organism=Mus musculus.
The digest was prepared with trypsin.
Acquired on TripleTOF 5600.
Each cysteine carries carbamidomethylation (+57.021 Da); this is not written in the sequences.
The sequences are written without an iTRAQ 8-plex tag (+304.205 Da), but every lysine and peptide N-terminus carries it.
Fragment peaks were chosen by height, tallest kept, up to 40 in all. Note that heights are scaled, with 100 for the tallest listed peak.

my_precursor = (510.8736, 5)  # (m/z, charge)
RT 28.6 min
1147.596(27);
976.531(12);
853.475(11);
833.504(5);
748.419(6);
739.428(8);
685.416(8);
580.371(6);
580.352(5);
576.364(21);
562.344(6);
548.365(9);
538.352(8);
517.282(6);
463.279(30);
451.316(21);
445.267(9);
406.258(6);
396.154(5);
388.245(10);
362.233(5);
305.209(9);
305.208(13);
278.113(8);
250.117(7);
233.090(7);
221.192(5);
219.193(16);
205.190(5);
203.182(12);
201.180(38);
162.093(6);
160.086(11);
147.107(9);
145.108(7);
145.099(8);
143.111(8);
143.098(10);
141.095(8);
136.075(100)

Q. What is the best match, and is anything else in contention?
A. TGLYNYYDDEKEK
How sure: high, 99%
Also possible: n/a

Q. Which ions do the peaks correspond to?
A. 136.075 is immonium Y | 463.279 is b2 | 576.364 is b3 | 451.316 is y1 | 853.475 is b5 | 305.209 is tag ion | 548.365 is a3 | 445.267 is b2-H2O | 278.113 is internal YN | 739.428 is b4 | 250.117 is internal YN-CO | 562.344 is y2-H2O | 406.258 is b1 | 580.352 is y2

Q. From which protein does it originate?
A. Serpin H1 (Serpinh1, P19324), residues 239 to 251.

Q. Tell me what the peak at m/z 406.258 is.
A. The ion b1 accounts for m/z 406.258: the first residue (T), charge 1+.

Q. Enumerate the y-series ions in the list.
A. y1 and y2.

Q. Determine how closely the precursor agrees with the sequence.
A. By calculation the m/z is 510.8756, which means an error of -4.0 ppm.